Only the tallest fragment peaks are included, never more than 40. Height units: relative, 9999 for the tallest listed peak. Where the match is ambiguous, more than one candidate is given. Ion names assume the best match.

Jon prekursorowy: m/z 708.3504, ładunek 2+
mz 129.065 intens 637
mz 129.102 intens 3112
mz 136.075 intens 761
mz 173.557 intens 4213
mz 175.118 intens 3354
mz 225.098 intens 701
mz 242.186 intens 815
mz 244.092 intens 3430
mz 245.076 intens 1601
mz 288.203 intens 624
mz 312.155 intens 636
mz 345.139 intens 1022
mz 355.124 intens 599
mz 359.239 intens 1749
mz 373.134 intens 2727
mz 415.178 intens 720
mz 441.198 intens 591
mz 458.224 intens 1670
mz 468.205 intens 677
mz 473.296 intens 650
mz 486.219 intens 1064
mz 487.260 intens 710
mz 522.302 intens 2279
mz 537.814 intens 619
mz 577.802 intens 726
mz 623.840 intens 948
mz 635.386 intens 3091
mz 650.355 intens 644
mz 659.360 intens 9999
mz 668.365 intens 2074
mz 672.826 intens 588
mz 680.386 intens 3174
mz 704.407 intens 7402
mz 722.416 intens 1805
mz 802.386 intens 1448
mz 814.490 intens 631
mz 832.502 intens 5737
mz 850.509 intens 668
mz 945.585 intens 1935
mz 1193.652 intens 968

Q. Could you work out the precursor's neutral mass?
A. The neutral mass is 1414.686 Da, from (m/z − 1.00728) × 2.

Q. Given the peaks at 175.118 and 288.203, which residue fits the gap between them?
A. The interval measures 113.085 and matches leucine or isoleucine (L/I), residue mass 113.084.

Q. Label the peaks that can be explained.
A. 129.065: b2, 136.075: Imm-Y, 175.118: y1, 242.186: internal-LK, 244.092: b3, 245.076: internal-DE, 288.203: y2, 345.139: a4, 355.124: b4-H2O, 359.239: y3, 373.134: b4, 415.178: internal-GDEL, 458.224: a5, 468.205: b5-H2O, 473.296: y8-H3PO4++, 486.219: b5, 522.302: y4, 537.814: y9-H3PO4++, 577.802: y9-H2O++, 623.840: y11-H3PO4++, 635.386: y5, 659.360: precursor-H3PO4++, 672.826: y11++, 704.407: y6-H3PO4, 802.386: y6, 832.502: y7-H3PO4, 945.585: y8-H3PO4

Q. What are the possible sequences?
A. AGDELKS(ph)LYAIR
Match confidence: 0.99
Other possibilities: none

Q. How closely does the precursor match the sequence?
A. theoretical_mz=708.3501; error=+0.4 ppm.

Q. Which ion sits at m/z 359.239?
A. The ion at m/z 359.239 is y3, corresponding to the last 3 residues (AIR), charge 1+.